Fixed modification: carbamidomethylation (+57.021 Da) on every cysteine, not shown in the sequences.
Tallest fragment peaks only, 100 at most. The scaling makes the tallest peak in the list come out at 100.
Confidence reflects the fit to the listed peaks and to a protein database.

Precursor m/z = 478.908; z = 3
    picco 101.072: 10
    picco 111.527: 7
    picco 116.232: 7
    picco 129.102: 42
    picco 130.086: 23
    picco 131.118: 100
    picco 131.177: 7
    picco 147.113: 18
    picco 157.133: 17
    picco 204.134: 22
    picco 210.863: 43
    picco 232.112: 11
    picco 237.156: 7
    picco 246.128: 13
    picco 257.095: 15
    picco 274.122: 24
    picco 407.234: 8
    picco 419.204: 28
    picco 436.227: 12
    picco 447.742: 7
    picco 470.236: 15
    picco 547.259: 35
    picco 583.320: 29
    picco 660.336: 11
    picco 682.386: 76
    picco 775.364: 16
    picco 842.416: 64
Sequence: RFDQLDANRDGK, 99%
Modified residues: none | Chemical formula: C59H95N21O21 | Calculated mass: 1433.7011 Da | Explained intensity: 31% | Protein: Ca2+ sensor (EF-Hand superfamily) (H16_A3531, Q0K5Y1) | Protein's organism: Cupriavidus necator | Observed mass: 1433.702 Da | Residues the ladder does not order: R1-D3, A7-D10
Marked peaks: 129.102 is y1-H2O | 547.259 is b4 | 419.204 is b3 | 130.086 is y1-NH3 | 204.134 is y2 | 147.113 is y1 | 775.364 is b6 | 660.336 is b5 | 101.072 is Q immonium

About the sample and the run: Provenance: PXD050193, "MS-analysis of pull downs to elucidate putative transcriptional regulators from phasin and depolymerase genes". The biological source of the sample is Cupriavidus necator H16. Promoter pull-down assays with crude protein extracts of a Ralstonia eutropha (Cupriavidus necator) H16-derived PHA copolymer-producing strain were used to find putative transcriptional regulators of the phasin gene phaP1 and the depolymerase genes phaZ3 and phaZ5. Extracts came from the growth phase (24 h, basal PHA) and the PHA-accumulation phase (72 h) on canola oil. The sample: strain: Re2058/pCB113 (derived from H16); material: promoter pull-down eluate from crude protein extract; medium: mineral salts medium with canola oil and urea; treatment: promoter DNA pull-down. Proteins were proteolysed with trypsin. Recorded on Q Exactive HF. Peaks come from MaxQuant's processed lists, in which most multiply charged fragments are given as 1+.